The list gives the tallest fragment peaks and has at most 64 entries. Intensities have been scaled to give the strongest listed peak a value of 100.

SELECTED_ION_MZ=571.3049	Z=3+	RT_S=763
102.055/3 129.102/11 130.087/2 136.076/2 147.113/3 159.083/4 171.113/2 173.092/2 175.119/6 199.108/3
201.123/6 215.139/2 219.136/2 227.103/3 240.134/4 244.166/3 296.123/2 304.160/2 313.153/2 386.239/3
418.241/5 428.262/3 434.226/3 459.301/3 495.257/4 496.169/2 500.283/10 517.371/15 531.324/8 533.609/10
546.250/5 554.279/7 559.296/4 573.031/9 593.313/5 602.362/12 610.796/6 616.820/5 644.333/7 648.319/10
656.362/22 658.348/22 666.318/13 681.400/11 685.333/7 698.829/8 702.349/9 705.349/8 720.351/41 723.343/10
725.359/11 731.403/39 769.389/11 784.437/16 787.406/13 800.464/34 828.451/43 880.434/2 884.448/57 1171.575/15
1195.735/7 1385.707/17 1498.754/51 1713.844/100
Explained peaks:
mz,ion
147.113,y1 +K
500.283,y6
658.348,y8 +SA
787.406,y9 +E
884.448,y10 +P
1171.575,y13 +GTE
1385.707,y15 +TL
428.262,b4
828.451,b8
129.102,y1-H2O
130.087,y1-NH3
201.123,y2-NH3
769.389,y9-H2O
720.351,y16-NH3^2+
681.400,b7-H2O
800.464,a8
313.153,internal-SAGP
102.055,E immonium
Peptide: RVATLGTEPESAGPAGAK, probability 90%
Modifications: none
Theoretical neutral mass: 1710.8901 Da
Error: +1.6 ppm
Bonds covered: 8 of 17
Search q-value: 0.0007
From protein: C2 domain-containing protein (CHLRE_12g498950v5, A8JGI8)

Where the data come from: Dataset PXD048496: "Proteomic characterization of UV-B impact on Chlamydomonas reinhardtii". The sample comes from Chlamydomonas reinhardtii. Digestion was done with trypsin. Mass spectrometer used: Q Exactive HF.